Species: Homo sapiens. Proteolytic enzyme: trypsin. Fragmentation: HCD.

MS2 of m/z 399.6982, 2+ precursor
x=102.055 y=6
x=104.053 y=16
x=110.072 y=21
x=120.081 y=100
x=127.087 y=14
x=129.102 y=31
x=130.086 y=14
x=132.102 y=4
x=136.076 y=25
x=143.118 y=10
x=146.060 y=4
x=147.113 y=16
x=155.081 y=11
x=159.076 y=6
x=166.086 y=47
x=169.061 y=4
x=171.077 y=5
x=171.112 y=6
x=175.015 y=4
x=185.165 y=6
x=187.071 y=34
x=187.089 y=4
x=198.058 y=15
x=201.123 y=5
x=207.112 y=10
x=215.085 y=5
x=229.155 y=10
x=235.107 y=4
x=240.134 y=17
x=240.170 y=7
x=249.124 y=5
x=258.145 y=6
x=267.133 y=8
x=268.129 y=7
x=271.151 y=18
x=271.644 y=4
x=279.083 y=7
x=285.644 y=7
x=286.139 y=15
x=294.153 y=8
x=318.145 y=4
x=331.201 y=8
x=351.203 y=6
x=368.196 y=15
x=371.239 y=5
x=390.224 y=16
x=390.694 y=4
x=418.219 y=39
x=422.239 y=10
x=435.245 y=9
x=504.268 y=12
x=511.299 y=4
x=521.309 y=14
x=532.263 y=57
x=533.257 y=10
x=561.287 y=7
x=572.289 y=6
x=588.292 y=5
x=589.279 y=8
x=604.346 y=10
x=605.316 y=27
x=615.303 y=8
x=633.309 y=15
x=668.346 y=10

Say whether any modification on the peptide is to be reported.
Nope.

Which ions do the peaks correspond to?
120.08 [F immonium], 166.09 [y1], 249.12 [y2-H2O], 267.13 [y2], 271.15 [b3], 390.22 [a4], 390.69 [parent-H2O²⁺], 418.22 [b4], 504.27 [a5], 532.26 [b5], 605.32 [a6], 615.30 [b6-H2O], 633.31 [b6]

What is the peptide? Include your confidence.
RGGFNTF [90%]

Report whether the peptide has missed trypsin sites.
Missed cleavage count: 1; located after R1.

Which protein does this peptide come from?
Probable ATP-dependent RNA helicase DDX5 (DDX5, P17844), residues 502 to 508.